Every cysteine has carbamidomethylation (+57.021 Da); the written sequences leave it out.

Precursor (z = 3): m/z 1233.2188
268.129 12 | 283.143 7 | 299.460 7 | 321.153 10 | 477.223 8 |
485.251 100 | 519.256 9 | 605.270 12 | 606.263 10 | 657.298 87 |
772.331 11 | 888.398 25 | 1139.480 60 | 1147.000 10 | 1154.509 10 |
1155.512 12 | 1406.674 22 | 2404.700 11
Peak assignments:
485.251 y3 +FYR
657.298 y5 +GD
772.331 y6 +D
1139.480 y9 +FGY
1147.000 y22²⁺
283.143 b3 +GPQ
477.223 b5 +GH
605.270 b6 +Q
321.153 y2-NH3
268.129 GPP(+15.99) internal
519.256 PP(+15.99)GPPG internal
Peptide: GPQGHQGPAGPP(+15.99)GPPGPP(+15.99)GPPGVSGGGYDFGYDGDFYR
Match probability: 0.05
Other contenders: GPQGHQGPAGPPGPP(+15.99)GPPGPP(+15.99)GVSGGGYDFGYDGDFYR (confidence 0.05); GPQGHQGPAGPP(+15.99)GPPGPPGPP(+15.99)GVSGGGYDFGYDGDFYR (confidence 0.05); GPQGHQGPAGPPGPP(+15.99)GPP(+15.99)GPPGVSGGGYDFGYDGDFYR (confidence 0.05)
The fragments leave the site open.

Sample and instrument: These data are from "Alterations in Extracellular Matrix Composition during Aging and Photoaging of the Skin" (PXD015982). Taxon: Homo sapiens. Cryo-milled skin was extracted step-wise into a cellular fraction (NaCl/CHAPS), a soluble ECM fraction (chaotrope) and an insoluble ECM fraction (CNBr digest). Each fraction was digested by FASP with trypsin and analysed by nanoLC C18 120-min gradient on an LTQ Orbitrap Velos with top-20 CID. The sample: material: skin, inner arm (sun-protected); extract: insoluble ECM fraction (CNBr digest). The proteins had been digested by trypsin. The peptides were measured on LTQ Orbitrap Velos.